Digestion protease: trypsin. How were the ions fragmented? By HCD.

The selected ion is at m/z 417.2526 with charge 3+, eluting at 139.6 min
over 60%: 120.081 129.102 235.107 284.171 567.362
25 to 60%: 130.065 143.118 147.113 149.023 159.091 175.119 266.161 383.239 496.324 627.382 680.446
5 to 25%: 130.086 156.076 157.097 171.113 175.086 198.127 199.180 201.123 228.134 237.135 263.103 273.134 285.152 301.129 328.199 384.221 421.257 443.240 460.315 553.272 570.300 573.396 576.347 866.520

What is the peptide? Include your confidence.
{"VGLNWLALVHK": 0.99}

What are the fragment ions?
m/z 129.10: a2+
m/z 130.09: y1-NH3+
m/z 143.12: internal-GL-CO
m/z 147.11: y1+
m/z 157.10: b2+
m/z 159.09: immonium W
m/z 171.11: internal-GL
m/z 228.13: internal-LN
m/z 237.14: internal-VH
m/z 266.16: y2-H2O+
m/z 273.13: internal-NW-CO
m/z 284.17: y2+
m/z 301.13: internal-NW
m/z 383.24: y3+
m/z 384.22: b4+
m/z 421.26: internal-ALVH
m/z 496.32: y4+
m/z 553.27: b5-NH3+
m/z 567.36: y5+
m/z 570.30: b5+
m/z 680.45: y6+
m/z 866.52: y7+

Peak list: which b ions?
b2, b4 and b5.

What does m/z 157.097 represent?
At m/z 157.097: b2+, corresponding to the first 2 residues (VG), charge 1+.